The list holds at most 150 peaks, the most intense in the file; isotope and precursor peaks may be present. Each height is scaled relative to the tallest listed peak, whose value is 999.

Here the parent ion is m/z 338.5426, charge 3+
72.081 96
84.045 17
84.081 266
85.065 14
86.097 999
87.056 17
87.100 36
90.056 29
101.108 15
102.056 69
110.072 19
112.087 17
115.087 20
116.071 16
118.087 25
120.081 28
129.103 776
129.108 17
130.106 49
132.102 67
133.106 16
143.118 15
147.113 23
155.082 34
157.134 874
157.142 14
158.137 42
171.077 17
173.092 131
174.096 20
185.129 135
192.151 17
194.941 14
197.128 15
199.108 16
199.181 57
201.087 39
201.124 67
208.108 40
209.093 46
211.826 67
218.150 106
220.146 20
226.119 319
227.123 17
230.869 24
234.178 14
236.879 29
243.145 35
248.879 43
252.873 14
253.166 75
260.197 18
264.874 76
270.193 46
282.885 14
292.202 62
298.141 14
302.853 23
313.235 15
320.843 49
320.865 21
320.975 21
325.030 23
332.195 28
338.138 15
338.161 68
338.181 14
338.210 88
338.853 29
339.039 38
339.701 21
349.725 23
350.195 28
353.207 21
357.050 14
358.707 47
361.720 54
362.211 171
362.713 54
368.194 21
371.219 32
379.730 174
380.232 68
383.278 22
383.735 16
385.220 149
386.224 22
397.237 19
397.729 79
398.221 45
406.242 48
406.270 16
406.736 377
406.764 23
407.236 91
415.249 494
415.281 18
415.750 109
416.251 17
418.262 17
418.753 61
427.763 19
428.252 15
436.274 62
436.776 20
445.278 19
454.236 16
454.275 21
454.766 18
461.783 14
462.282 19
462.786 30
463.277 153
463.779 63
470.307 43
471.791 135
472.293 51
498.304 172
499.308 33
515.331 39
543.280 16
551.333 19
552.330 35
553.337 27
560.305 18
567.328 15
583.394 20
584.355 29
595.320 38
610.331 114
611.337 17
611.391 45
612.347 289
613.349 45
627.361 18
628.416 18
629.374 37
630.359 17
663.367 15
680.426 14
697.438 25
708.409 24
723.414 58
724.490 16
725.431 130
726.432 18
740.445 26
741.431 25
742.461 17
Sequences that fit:
1. ALLRDLNKA (99%)
Modifications: none
Elemental formula: C44H80N14O13
Theoretical neutral mass: 1012.6029 Da
Precursor mass error: +3.0 ppm
Share of listed intensity explained: 48%
From protein: MAU2 chromatid cohesion factor homolog (MAU2, Q9Y6X3)
Neutral mass: 1012.606 Da
Explained peaks: {"90.06": "y1", "218.15": "y2", "332.20": "y3", "445.28": "y4", "560.31": "y5", "358.71": "y6++", "415.25": "y7++", "471.79": "y8++", "185.13": "b2", "462.79": "b8++", "201.12": "y2-NH3", "428.25": "y4-NH3", "543.28": "y5-NH3", "350.20": "y6-NH3++", "406.24": "y7-H2O++", "406.74": "y7-NH3++", "463.28": "y8-NH3++", "551.33": "b5-H2O", "454.28": "b8-NH3++", "157.13": "a2", "243.15": "int. NK", "270.19": "int. LR", "383.28": "int. LLR", "385.22": "int. LRD", "498.30": "int. LLRD", "84.08": "imm(K-NH3)", "86.10": "imm(L/I)", "87.06": "imm(N)", "101.11": "imm(K)", "112.09": "imm(R-NH3)", "87.10": "imm(L/I) 13C", "158.14": "a2 13C", "386.22": "int. LRD 13C", "407.24": "y7-NH3++ 13C", "415.75": "y7++ 13C", "416.25": "y7++ 13C2", "463.78": "y8-NH3++ 13C", "472.29": "y8++ 13C", "499.31": "int. LLRD 13C"}

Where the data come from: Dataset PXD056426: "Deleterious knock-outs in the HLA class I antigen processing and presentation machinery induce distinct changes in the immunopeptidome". Taxon: Homo sapiens. Recorded for this sample: strain: HAP1; material: cultured cells; extract: HLA class I immunopeptides (W6/32 immunoprecipitation). The peptides were measured without protease digestion. Instrument used: Q Exactive HF. Fragmentation used: HCD.